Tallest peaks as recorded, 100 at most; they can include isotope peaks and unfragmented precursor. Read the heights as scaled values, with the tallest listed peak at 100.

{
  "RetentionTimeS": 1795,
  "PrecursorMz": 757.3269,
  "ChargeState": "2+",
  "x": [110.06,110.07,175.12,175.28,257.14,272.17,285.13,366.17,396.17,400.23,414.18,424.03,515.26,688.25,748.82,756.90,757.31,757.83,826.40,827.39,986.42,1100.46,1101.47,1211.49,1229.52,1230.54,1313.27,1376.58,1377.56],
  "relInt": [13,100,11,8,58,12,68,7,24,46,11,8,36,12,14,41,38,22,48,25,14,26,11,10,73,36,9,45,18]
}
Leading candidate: HFENC[+57.0215]PVDDQPR
P(correct): 99%
PTMs: carbamidomethylation on C5; Chemical formula: C63H92N20O22S; Theoretical neutral mass: 1512.6416 Da; Error: -1.5 ppm; Intensity explained: 73%; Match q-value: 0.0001; Precursor neutral mass: 1512.639 Da; Residues whose order the peaks leave open: P6-D8
Ions assigned: [(110.07, "Imm-H"), (175.12, "y1"), (257.14, "a2"), (272.17, "y2"), (285.13, "b2"), (396.17, "b3-H2O"), (400.23, "y3"), (414.18, "b3"), (515.26, "y4"), (688.25, "b5"), (748.82, "parent-NH3^2"), (826.40, "y7"), (986.42, "y8"), (1100.46, "y9"), (1101.47, "y9 13C"), (1211.49, "y10-H2O"), (1229.52, "y10"), (1376.58, "y11")]

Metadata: The protease used was trypsin. Acquisition: HCD on Q Exactive.